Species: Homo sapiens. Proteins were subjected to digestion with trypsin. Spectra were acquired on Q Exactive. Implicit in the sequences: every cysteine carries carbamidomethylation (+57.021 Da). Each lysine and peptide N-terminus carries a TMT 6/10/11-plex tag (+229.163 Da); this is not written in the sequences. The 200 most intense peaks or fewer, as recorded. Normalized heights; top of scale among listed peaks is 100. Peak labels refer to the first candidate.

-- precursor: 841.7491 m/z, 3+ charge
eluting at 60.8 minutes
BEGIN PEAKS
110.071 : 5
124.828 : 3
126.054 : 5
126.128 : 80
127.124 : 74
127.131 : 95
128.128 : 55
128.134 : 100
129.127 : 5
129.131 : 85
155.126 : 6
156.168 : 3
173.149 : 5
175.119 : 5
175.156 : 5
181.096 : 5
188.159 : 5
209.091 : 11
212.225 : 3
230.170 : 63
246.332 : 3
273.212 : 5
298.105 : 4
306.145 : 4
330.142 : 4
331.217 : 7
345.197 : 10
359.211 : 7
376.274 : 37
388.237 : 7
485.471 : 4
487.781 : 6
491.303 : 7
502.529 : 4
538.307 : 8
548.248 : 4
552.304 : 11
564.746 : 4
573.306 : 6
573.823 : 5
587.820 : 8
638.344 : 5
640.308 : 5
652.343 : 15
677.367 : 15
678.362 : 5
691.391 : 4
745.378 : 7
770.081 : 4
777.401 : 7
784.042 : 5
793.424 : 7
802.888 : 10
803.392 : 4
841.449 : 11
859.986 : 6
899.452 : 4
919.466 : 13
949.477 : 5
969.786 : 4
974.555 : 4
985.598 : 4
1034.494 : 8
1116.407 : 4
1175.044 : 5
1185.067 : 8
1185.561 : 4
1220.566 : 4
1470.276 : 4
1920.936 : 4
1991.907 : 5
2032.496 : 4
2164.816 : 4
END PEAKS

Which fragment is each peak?
376.274 [y1 +K] | 491.303 [y2 +D] | 677.367 [y4 +GE] | 919.466 [y7 +GGQ] | 1034.494 [y8 +D] | 1220.566 [y10 +AD] | 359.211 [b1 +E] | 974.555 [b4 +EKE] | 487.781 [b4²⁺] | 552.304 [b5²⁺ +E] | 587.820 [b6²⁺ +A] | 652.343 [b7²⁺ +E] | 745.378 [b9²⁺ +AD] | 802.888 [b10²⁺ +D] | 331.217 [a1] | 230.170 [cleaved tag] | 126.128 [reporter] | 127.124 [reporter] | 127.131 [reporter] | 128.128 [reporter] | 128.134 [reporter] | 129.127 [reporter] | 129.131 [reporter] | 803.392 [b10²⁺ iso1]

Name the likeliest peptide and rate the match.
EEKEEAEADDGGQGEDK
Confidence: secure

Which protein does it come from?
Midasin (MDN1, Q9NU22), residues 4832 to 4848.